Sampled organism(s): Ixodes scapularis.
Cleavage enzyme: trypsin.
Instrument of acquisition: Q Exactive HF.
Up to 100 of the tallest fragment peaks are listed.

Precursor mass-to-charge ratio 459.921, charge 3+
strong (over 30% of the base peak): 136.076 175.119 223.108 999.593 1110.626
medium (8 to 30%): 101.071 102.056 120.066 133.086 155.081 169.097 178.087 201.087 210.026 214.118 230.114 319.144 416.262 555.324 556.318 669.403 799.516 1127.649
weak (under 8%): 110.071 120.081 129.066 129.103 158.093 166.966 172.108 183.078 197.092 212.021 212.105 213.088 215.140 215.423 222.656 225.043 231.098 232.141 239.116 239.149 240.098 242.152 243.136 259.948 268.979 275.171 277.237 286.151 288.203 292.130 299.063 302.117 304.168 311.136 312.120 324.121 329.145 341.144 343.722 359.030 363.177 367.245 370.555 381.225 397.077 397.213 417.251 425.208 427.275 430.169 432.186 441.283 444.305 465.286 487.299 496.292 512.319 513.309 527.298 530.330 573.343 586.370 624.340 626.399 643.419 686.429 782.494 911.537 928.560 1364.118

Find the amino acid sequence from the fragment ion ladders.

With m/z 459.921 and charge 3+, the precursor has a neutral mass of 1376.741 Da.

y ladder as read from the C-terminus, with water plus a proton (19.018) as the base:
y1 175.119: +156.101 = R
y3 444.305: +269.186 = perhaps L/I + R (order unknown)
y4 573.343: +129.038 = E
y5 686.429: +113.086 = L/I
y6 799.516: +113.087 = L/I
y7 928.560: +129.044 = E
y8 999.593: +71.033 = A
y9 1127.649: +128.056 = Q
Delta mass, final y ion to intact peptide (MH+): 250.10 = perhaps S + Y (order unknown)

What the steps support is <gap 250.10>QAELLE<gap 269.186>R; they leave the rest open. L = Leu or Ile.

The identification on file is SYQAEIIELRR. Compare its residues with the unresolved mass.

- SY: calculated 250.095, observed 250.10
- LR: calculated 269.185, observed 269.186
Total: 1376.741 Da calculated, 1376.741 Da from the precursor.

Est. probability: 0.99
Marked peaks:
- Imm-Q, 101.071
- Imm-E, 102.056
- Imm-Y, 136.076
- y1-17, 158.093
- y1, 175.119
- int(AE-18), 183.078
- int(AE), 201.087
- int(EI-28), 215.140
- y3^2, 222.656
- a2, 223.108
- int(EI), 243.136
- int(YQ), 292.130
- int(QAE-18), 311.136
- int(QAE), 329.145
- y5^2, 343.722
- y3-17, 427.275
- b4-18, 432.186
- y3, 444.305
- int(IELR), 512.319
- y9-18^2, 555.324
- y4-17, 556.318
- y4, 573.343
- y5-17, 669.403
- y5, 686.429
- y6-17, 782.494
- y6, 799.516
- y7-17, 911.537
- y7, 928.560
- y8, 999.593
- y9-17, 1110.626
- y9, 1127.649